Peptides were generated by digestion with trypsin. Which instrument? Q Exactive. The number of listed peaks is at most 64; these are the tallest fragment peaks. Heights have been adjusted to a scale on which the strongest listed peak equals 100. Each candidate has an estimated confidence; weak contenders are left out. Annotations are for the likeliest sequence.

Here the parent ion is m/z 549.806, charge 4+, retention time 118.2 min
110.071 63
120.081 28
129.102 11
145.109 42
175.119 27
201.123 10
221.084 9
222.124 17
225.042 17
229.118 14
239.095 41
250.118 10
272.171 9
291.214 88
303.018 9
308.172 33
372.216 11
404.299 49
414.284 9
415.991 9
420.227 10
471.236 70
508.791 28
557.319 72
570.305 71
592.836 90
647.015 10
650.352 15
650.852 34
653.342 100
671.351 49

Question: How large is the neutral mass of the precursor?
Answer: Neutral mass = 4 × (m/z − 1.00728) = 2195.195 Da.

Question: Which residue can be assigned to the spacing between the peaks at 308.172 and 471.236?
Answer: Between the peaks lies a gap of 163.064, matching tyrosine (Y), for which the residue mass is 163.063.

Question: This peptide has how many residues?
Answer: The peptide has 16 residues.

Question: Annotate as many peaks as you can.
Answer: 110.07 imm. H, 120.08 imm. F, 145.11 cleaved tag, 201.12 int VT, 229.12 int ID, 291.21 y1, 308.17 b1, 404.30 y2, 471.24 b2, 508.79 y7++, 557.32 y8++, 570.31 b3, 592.84 y9++, 650.35 y10++, 653.34 b4-H2O, 671.35 b4

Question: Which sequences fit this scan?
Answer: [+144.1021]-YYVTIIDAPGHRDFIK[+144.1021] [high, 99%]

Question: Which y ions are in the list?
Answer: y1, y2, y7, y8, y9 and y10.

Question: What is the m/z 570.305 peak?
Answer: At m/z 570.305 the ion is b3, which denotes the first 3 residues (YYV), charge 1+.

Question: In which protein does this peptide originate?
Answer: Elongation factor 1-alpha 1 (Eef1a1, P10126), residues 85 to 100.

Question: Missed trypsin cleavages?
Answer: Missed cleavage count: 1; located after R12.